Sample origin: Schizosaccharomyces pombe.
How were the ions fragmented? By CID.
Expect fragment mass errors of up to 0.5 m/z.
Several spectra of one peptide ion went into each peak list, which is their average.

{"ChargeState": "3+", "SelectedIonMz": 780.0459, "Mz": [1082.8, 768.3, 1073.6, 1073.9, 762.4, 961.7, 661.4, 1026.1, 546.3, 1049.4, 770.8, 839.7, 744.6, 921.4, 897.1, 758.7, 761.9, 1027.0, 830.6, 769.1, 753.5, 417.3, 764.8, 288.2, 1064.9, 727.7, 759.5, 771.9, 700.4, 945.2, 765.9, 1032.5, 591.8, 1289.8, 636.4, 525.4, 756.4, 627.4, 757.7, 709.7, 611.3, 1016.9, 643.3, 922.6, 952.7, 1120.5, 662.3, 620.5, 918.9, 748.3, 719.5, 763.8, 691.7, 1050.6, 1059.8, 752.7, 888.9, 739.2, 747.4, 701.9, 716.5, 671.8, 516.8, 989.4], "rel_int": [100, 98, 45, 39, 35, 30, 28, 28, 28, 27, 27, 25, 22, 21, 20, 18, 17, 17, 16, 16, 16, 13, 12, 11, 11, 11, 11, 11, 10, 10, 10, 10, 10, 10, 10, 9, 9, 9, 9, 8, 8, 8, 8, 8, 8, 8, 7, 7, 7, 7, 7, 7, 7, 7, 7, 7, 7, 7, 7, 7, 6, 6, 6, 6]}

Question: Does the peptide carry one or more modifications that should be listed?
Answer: The answer is yes: oxidation on M14.

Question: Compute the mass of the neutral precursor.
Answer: (m/z − 1.00728) × 3 = 2337.116 Da.

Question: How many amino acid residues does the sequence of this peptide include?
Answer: Residues: 20.

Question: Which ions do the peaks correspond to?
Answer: 288.2 y2, 417.3 y3, 546.3 y4, 661.4 y5, 921.4 y7, 1049.4 y8, 525.4 y8^2+, 1120.5 y9, 611.3 y10^2+, 709.7 b13^2+, 839.7 b15^2+, 897.1 b16^2+, 961.7 b17^2+, 1026.1 b18^2+, 1082.8 b19^2+, 643.3 y5-H2O, 756.4 y6-H2O, 1032.5 y8-NH3, 636.4 b12-H2O^2+, 700.4 b13-H2O^2+, 1073.6 b19-H2O^2+, 830.6 b15-H2O^2+ or b7, 662.3 y5 isotope, 922.6 y7 isotope, 1050.6 y8 isotope

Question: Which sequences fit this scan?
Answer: ETVQKPFSEATAQM(ox)IDEEIR, probability 0.99